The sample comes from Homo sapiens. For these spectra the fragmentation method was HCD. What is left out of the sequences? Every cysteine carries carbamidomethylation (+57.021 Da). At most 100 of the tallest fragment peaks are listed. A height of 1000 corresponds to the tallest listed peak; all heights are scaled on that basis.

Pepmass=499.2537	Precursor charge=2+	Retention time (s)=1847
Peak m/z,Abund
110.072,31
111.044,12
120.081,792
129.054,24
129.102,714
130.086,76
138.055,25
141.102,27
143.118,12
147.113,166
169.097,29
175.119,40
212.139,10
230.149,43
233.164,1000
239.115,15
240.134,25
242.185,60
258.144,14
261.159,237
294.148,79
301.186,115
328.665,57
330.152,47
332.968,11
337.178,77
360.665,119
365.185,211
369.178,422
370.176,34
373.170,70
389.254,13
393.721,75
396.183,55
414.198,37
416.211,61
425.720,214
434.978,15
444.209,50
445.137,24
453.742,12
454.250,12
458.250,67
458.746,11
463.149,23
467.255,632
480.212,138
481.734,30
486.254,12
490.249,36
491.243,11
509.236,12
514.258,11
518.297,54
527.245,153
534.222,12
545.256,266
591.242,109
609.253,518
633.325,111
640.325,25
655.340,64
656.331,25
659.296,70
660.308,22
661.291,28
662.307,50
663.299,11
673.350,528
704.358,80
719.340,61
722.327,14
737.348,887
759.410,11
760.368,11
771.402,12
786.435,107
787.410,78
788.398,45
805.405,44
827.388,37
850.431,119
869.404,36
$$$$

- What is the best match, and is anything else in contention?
  FLKEDAM[+15.9949]K (prob. 99%)

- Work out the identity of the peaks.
  120.081 immonium F | 129.102 y1-18 | 130.086 y1-17 | 147.113 y1 | 230.149 y2-64 | 233.164 a2 | 240.134 internal-KE-18 | 242.185 internal-LK | 258.144 internal-KE | 261.159 b2 | 294.148 y2 | 301.186 y3-64 | 337.178 y6-64(2+) | 360.665 y6-17(2+) | 365.185 y3 | 369.178 y6(2+) | 373.170 internal-KED | 389.254 b3 | 393.721 y7-64(2+) | 416.211 y4-64 | 425.720 y7(2+) | 444.209 internal-KEDA | 463.149 internal-EDAM[+15.9949] | 467.255 precursor-64(2+) | 480.212 y4 | 486.254 internal-LKED | 490.249 precursor-18(2+) | 518.297 b4 | 545.256 y5-64 | 591.242 y5-18 | 609.253 y5 | 633.325 b5 | 673.350 y6-64 | 704.358 b6 | 719.340 y6-18 | 737.348 y6 | 786.435 y7-64 | 850.431 y7

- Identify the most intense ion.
  m/z 233.164 is due to a2, that is, the first 2 residues (FL), charge 1+, minus CO.